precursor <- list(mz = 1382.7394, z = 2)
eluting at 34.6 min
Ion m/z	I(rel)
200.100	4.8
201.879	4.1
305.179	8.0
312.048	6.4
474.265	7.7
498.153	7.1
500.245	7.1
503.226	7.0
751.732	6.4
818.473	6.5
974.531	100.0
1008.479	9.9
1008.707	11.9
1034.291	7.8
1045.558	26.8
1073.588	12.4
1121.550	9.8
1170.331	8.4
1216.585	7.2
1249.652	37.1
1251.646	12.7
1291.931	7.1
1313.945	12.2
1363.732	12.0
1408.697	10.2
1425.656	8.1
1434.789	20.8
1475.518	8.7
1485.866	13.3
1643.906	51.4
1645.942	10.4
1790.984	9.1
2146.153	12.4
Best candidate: VTSGGFAPSLGFPIAIGFAPPAYAAVGTK
Confidence: tentative
Assigned peaks: 305.18 = y_3, 500.25 = int. PPAYA, 974.53 = y_10, 1045.56 = y_11, 1121.55 = b_12, 1249.65 = y_13, 1643.91 = y_17, 1790.98 = y_18

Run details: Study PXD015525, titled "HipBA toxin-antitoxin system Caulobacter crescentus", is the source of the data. Sample origin: Caulobacter vibrioides NA1000. The study examines three hipBA toxin-antitoxin modules in Caulobacter crescentus and their role in antibiotic persistence and phosphorylation of aminoacyl-tRNA synthetases. These runs are an initial phosphoproteome of unstressed wild-type NA1000 in exponential growth, analysed as strong cation exchange fractions enriched for phosphopeptides. Sample details: strain: NA1000; material: cells; genotype: wild type; time: exponential phase; medium: PYE; extract: SCX fraction, IMAC phosphopeptide enrichment. Protein cleavage by trypsin. The mass spectrometer used was Q Exactive, with HCD as the fragmentation method.